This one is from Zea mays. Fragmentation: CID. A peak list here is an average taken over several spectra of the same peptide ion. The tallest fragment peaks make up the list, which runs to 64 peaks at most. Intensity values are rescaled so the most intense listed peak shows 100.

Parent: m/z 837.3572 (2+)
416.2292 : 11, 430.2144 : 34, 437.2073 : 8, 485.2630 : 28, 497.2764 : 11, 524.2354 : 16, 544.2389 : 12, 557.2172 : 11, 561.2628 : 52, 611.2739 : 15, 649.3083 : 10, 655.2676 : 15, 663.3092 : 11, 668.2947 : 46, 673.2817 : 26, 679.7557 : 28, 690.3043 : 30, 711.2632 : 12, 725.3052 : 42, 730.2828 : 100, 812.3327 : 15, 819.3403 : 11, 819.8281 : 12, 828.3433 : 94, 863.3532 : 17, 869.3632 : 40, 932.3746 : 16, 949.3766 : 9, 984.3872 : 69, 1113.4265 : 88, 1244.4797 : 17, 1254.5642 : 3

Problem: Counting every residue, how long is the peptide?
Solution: It contains 16 residues.

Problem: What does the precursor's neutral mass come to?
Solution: Mass (neutral) 1672.700 Da, computed as (m/z − 1.00728) × 2.

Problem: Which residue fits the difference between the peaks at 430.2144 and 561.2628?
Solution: Observed difference: 131.0484. Matching residue: methionine (M). Residue mass: 131.0405.

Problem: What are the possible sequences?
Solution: TLTNMEN[+0.9840]GSGGSSFDR
Certainty: very strong

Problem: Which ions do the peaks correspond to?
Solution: 437.2073: y3 +FDR; 524.2354: y4 +S; 611.2739: y5 +S; 668.2947: y6 +G; 725.3052: y7 +G; 812.3327: y8 +S; 869.3632: y9 +G; 984.3872: y10 +N[+0.9840]; 1113.4265: y11 +E; 557.2172: y11++; 1244.4797: y12 +M; 679.7557: y13++ +N; 730.2828: y14++ +T; 430.2144: b4; 561.2628: b5 +M; 690.3043: b6 +E; 949.3766: b9 +N[+0.9840]GS; 544.2389: b5-NH3; 673.2817: b6-NH3; 828.3433: p-H2O++

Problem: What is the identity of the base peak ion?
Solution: What appears at m/z 730.2828 is y14++, namely the last 14 residues (TNMENGSGGSSFDR), charge 2+.

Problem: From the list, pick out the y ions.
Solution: y3, y4, y5, y6, y7, y8, y9, y10, y11, y12, y13 and y14.